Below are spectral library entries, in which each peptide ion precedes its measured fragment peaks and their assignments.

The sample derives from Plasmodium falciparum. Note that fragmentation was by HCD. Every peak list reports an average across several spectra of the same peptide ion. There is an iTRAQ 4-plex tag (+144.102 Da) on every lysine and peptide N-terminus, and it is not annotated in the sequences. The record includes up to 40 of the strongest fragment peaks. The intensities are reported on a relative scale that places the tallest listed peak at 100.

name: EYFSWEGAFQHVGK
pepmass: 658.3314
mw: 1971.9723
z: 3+
masses: [110.071, 130.065, 132.081, 136.076, 143.082, 145.108, 159.091, 175.119, 220.097, 249.098, 291.215, 348.236, 404.299, 414.284, 422.255, 437.215, 447.305, 459.267, 494.277, 497.284, 498.284, 526.277, 531.289, 538.802, 556.288, 568.321, 584.284, 584.364, 628.340, 653.304, 662.325, 671.315, 695.404, 816.395, 817.399, 825.460, 839.383, 881.413, 929.478, 930.482]
heights: [16, 14, 13, 17, 11, 13, 7, 8, 9, 8, 47, 100, 12, 8, 14, 10, 68, 11, 10, 8, 12, 14, 10, 18, 10, 34, 19, 50, 36, 20, 16, 13, 12, 13, 14, 9, 7, 10, 9, 10]
ion: ["H immonium", null, null, "Y immonium", null, "intact tag", "W immonium", null, null, null, "y1", "y2", null, null, null, "b2", "y3", null, "y8 2+", null, null, null, null, null, "a3", null, "b3", "y4", null, "b4-H2O", null, "b4", null, null, null, null, "b5-H2O", null, null, null]
Conf.: 99%